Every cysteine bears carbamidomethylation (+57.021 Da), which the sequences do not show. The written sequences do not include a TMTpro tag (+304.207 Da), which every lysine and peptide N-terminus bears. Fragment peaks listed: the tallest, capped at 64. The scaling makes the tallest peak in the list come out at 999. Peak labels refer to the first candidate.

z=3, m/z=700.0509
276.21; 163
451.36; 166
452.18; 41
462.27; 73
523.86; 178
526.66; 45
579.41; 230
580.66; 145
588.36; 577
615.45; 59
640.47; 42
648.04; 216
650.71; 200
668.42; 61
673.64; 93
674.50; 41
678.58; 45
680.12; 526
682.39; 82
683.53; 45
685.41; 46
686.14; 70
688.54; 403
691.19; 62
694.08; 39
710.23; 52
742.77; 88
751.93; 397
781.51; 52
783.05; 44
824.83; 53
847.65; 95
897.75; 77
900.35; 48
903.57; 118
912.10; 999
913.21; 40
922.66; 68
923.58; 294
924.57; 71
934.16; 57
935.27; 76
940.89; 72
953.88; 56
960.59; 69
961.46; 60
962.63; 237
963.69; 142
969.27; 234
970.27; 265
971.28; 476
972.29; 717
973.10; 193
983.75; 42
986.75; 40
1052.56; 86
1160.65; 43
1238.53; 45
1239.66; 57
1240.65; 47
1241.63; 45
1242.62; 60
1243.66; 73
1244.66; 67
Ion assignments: y2 +TR at 276.21, y8^2 at 523.86, y9^2 +E at 588.36, b3 +AKD at 923.58, b3^2 at 462.27, b4 +E at 1052.56, b6^2 +LN at 640.47, b8^2 +ER at 783.05, b9^2 +E at 847.65, b10^2 +E at 912.10, b11^2 +T at 962.63, y9-H2O^2 at 579.41, b3 isotope at 924.57
Plausible peptides:
1. AKDELNEREETR (99%)
Modified residues: only the fixed ones
Precursor mass error: -0.1 ppm
Explained intensity: 33%
Cleavages seen: 7 of 11
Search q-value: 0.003
Protein match: Retinaldehyde-binding protein 1 (RLBP1, P12271)
Species: Homo sapiens

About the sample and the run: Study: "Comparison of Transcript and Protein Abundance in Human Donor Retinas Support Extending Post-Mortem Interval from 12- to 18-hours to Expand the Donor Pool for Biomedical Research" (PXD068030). The material is from Homo sapiens. Enzyme: trypsin. MS instrument: Orbitrap Eclipse | fragmentation: CID. Expect fragment mass errors of up to 0.5 m/z.